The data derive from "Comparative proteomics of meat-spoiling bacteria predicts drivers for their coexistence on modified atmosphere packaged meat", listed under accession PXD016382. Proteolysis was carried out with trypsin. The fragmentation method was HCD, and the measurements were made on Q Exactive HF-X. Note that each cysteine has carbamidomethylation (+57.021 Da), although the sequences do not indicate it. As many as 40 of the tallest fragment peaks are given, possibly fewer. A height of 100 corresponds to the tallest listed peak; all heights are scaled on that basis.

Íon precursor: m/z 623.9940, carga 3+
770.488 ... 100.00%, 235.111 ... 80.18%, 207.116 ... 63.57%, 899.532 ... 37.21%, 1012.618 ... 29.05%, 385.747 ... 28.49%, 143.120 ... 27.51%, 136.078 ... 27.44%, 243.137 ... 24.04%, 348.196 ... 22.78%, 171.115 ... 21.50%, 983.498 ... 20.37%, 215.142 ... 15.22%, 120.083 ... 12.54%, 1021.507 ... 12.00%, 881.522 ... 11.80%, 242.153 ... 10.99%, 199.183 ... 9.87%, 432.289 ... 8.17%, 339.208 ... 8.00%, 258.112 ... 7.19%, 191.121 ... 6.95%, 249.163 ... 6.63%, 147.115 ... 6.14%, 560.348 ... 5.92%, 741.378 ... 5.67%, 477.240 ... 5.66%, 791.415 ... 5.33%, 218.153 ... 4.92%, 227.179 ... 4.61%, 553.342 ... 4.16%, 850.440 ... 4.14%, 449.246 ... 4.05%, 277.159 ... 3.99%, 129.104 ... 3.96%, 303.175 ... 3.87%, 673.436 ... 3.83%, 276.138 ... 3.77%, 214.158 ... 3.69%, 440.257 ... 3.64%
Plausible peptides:
1. AVAFGEALQPDFKDYAK [probable]
Precursor mass error: +15.7 ppm | Matched intensity: 25% | Bond coverage: 6 of 16 | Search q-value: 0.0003 | Source protein: Serine hydroxymethyltransferase (glyA, A0A1D2KDI9) | Species: Brochothrix thermosphacta | Observed mass: 1868.960 Da
Peaks accounted for:
147.12	y1
218.15	y2
983.50	y8
741.38	y13²⁺
850.44	y15²⁺
171.12	b2
242.15	b3
129.10	y1-H2O
143.12	a2
214.16	a3
258.11	internal GEA
276.14	internal AFG
339.21	internal LQP
120.08	imm(F)
136.08	imm(Y)
Probable second peptide in the scan: AYIEPLQTLAK (2+, m/z 623.87): b2 235.11, b3 348.20, y4 432.29, b4 477.24, y5 560.35, y6 673.44, y7 770.49, y8 899.53, y9 1012.62